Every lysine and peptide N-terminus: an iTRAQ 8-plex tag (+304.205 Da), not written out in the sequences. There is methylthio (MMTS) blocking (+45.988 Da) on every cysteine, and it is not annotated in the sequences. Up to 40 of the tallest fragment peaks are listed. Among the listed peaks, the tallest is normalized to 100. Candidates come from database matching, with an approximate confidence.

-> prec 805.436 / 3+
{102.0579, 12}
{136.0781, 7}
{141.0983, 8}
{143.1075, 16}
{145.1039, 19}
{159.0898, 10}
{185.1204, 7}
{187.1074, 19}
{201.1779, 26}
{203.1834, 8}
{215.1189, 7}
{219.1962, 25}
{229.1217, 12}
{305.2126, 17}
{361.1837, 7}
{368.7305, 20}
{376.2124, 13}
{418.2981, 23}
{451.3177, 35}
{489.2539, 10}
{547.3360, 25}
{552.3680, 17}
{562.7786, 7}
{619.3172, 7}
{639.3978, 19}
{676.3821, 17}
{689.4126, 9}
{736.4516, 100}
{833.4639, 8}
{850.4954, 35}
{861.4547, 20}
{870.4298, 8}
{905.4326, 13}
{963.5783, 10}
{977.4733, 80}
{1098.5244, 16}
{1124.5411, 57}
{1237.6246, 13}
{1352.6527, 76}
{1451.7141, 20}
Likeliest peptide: LEEGEDFIDVLNPSTK
Confidence: 0.99
PTMs: only the fixed ones | Calculated mass: 2413.2838 Da | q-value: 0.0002 | Observed mass: 2413.286 Da
Peak identities: y4 = 736.4516; b6 = 977.4733; b9 = 1352.6527; b7 = 1124.5411; y5 = 850.4954; y1 = 451.3177; b2 = 547.3360; b1 = 418.2981; y4++ = 368.7305; y13-NH3++ = 861.4547; b10 = 1451.7141; y3 = 639.3978; y2 = 552.3680; b3 = 676.3821; whole tag = 305.2126; b8 = 1237.6246; y6 = 963.5783; y5-NH3 = 833.4639

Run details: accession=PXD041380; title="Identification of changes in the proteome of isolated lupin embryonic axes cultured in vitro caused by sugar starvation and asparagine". Organisms in this study: Lupinus albus and Lupinus mutabilis. Axes ground in liquid nitrogen, Tris buffer extraction, TCA/acetone precipitation, FASP digestion, iTRAQ 8plex labelling, pooled, high-pH reversed-phase fractionation (25 fractions), LC-MS/MS on Q Exactive. Experimental condition: material: embryonic axes; time: 96 h in vitro culture; medium: Heller medium. Digested with trypsin. Instrument | Q Exactive.